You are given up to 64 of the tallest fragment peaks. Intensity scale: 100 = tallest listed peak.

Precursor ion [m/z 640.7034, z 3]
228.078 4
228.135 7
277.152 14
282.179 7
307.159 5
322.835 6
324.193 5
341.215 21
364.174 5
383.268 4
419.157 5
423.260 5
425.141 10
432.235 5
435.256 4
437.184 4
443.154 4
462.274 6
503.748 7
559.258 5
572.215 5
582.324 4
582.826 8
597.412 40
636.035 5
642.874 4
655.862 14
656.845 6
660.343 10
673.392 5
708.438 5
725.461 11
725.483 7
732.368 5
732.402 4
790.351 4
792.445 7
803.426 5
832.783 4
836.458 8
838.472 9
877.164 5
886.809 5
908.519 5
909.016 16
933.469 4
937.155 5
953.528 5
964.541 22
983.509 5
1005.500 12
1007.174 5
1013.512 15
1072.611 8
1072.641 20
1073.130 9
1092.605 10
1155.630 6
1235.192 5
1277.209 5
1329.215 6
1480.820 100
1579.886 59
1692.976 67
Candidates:
  NLLVGIFAGAKPTSGYAIK (0.90)
Error: +0.2 ppm
Backbone bonds with an ion: 8 of 18
From protein: PrcB C-terminal (SAMN05444388_10351, A0A1M5KFK6)
Residues: 89-107
Taxon: Flavobacterium johnsoniae
Stretches of unproven order: N1-L2, G5-I6, G9-A10, P12-K19
Peak identities:
836.46: y8
964.54: y9
1092.61: y11
582.32: y12++
655.86: y13++
1480.82: y15
1579.89: y16
1692.98: y17
228.14: b2
341.22: b3
732.40: y15-NH3++
838.47: y17-NH3++
324.19: b3-NH3
423.26: b4-NH3
383.27: LLVG internal

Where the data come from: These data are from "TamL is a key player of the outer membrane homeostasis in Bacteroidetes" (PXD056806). Organism of origin: Flavobacterium johnsoniae. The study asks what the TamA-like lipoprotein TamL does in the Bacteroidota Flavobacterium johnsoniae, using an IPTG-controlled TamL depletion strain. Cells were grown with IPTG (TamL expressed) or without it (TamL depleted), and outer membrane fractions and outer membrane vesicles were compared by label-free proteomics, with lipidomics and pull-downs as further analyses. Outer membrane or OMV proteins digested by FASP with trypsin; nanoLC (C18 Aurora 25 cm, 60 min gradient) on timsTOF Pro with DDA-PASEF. Experimental condition: medium: CYE medium. The enzyme used for digestion was trypsin. Spectra were acquired on timsTOF Pro.